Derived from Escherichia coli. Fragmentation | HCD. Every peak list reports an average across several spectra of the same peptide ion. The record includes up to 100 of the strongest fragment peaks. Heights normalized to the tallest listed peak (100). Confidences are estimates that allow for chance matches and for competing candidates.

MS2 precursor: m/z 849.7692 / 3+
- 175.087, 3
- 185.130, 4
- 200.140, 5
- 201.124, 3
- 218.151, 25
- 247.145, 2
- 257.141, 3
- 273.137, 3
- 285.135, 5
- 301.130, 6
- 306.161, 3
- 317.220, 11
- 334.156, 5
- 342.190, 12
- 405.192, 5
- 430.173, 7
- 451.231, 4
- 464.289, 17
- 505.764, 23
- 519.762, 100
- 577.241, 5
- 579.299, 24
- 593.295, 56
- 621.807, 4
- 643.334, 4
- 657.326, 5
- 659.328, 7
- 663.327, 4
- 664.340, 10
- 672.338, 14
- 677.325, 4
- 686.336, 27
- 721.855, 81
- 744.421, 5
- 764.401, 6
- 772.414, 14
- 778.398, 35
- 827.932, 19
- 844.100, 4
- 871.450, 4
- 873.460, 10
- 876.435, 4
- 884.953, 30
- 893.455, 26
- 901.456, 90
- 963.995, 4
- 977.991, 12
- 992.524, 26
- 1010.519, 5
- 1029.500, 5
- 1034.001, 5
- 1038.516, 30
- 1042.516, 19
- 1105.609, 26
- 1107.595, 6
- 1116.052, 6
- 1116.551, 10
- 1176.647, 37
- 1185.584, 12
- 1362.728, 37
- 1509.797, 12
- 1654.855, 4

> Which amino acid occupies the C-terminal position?
Residue: lysine (K).

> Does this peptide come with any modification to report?
None.

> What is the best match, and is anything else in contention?
1. NARPGYLEHFWALVNWEFVAK (confidence 99%)

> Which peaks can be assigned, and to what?
185.130 → AL internal
200.140 → y2-H2O
201.124 → y2-NH3
218.151 → y2
247.145 → FV internal
257.141 → HF-CO internal
273.137 → NW-CO internal
285.135 → HF internal
301.130 → NW internal
306.161 → FW-CO internal
317.220 → y3
334.156 → FW internal
342.190 → b3
405.192 → FWA internal
430.173 → NWE internal
451.231 → b8(2+)
464.289 → y4
519.762 → b9(2+)
577.241 → NWEF internal
593.295 → b10(2+)
659.328 → b6
677.325 → b11-H2O(2+)
686.336 → b11(2+)
721.855 → b12(2+)
744.421 → a7
772.414 → b7
778.398 → b13(2+)
827.932 → b14(2+)
844.100 → parent-NH3(3+)
873.460 → a8
876.435 → y7-NH3
884.953 → b15(2+)
893.455 → y7
901.456 → b8
977.991 → b16(2+)
992.524 → y8
1010.519 → a9
1034.001 → b17-NH3(2+)
1038.516 → b9
1042.516 → b17(2+)
1105.609 → y9
1116.052 → b18(2+)
1116.551 → b18(2+) 13C
1176.647 → y10
1185.584 → b10
1362.728 → y11
1509.797 → y12
1654.855 → b14

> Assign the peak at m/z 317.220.
What appears at m/z 317.220 is y3, namely the last 3 residues (VAK), charge 1+.

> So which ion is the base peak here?
The peak at m/z 519.762 is b9(2+): the first 9 residues (NARPGYLEH), charge 2+.

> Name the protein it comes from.
Superoxide dismutase [Fe] (sodB, P0AGD3), residues 169 to 189.

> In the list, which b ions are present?
b3, b6, b7, b8, b9, b10, b11, b12, b13, b14, b15, b16, b17 and b18.